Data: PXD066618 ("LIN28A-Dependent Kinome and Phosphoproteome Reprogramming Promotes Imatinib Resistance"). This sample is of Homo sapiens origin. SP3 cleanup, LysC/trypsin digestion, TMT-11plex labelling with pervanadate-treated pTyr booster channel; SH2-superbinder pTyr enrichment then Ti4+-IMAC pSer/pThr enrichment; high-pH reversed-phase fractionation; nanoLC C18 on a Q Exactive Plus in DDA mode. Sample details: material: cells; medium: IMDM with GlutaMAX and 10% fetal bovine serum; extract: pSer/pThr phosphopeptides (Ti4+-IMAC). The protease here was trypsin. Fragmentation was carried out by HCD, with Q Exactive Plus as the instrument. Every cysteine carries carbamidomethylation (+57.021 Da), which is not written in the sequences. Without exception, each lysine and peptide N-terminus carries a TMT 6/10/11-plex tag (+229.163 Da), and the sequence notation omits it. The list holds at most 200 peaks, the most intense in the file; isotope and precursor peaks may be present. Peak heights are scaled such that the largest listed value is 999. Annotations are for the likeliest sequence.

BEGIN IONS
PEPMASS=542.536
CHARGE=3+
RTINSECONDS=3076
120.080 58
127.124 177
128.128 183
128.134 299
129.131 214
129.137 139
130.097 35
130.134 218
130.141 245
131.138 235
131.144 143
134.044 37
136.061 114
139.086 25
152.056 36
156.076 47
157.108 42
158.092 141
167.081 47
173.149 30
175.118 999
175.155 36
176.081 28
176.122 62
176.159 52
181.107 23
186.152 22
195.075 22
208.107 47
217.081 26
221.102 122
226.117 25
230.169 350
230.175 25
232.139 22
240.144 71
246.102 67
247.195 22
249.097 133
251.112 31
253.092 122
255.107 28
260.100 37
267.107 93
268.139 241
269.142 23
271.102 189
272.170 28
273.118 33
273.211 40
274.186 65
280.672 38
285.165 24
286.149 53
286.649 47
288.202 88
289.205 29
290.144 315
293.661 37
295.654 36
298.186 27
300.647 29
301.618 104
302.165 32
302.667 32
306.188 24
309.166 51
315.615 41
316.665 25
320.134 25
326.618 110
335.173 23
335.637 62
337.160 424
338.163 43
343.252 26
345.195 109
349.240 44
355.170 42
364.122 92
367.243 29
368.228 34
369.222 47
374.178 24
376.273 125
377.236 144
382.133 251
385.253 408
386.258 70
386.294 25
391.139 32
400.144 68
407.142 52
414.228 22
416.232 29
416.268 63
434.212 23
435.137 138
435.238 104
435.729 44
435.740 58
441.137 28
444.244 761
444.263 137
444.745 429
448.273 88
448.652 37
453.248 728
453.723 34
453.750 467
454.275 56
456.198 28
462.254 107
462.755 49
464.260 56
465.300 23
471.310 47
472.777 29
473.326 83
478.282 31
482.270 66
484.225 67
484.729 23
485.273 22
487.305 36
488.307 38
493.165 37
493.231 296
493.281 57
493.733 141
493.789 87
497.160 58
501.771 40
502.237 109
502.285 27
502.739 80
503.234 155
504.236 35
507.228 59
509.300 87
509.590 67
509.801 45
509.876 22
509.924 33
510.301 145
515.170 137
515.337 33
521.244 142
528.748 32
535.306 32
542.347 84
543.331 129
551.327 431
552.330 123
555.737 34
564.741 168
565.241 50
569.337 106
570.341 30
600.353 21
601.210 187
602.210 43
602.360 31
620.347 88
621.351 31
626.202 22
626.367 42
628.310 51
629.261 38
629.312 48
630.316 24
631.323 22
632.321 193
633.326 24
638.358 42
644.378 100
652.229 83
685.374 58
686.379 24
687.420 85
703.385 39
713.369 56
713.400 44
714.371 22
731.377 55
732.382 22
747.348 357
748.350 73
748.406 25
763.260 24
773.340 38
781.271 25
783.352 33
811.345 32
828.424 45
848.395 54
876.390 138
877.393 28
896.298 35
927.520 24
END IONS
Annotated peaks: 134.044 -> y(1) +D, 271.102 -> y(2) +H, 400.144 -> y(3) +E, 515.170 -> y(4) +D, 652.229 -> y(5) +H, 326.618 -> y(5)++, 781.271 -> y(6) +E, 391.139 -> y(6)++, 896.298 -> y(7) +D, 448.652 -> y(7)++, 377.236 -> b(1) +F, 448.273 -> b(2) +A, 253.092 -> y(2)-H2O, 382.133 -> y(3)-H2O, 497.160 -> y(4)-H2O, 763.260 -> y(6)-H2O, 632.321 -> b(4)-H3PO4, 747.348 -> b(5)-H3PO4, 876.390 -> b(6)-H3PO4, 507.228 -> b(7)-H3PO4++, 564.741 -> b(8)-H3PO4++, 629.261 -> b(9)-H3PO4++, 349.240 -> a(1), 509.876 -> precursor-H3PO4+++, 120.080 -> imm(F), 230.169 -> whole tag, 127.124 -> reporter ion, 128.128 -> reporter ion, 128.134 -> reporter ion, 129.131 -> reporter ion, 129.137 -> reporter ion, 130.134 -> reporter ion, 130.141 -> reporter ion, 131.138 -> reporter ion, 131.144 -> reporter ion, 565.241 -> b(8)-H3PO4++ isotope, 633.326 -> b(4)-H3PO4 isotope, 748.350 -> b(5)-H3PO4 isotope, 877.393 -> b(6)-H3PO4 isotope
ID: FAS(+79.97)DDEHDEHD 99%
Modified residues: phosphorylation on S3; Calculated mass: 1624.5882 Da; Share of listed intensity explained: 27%; Bonds covered: 9 of 10; Protein's organism: Homo sapiens; Specificity: one end was not made by the enzyme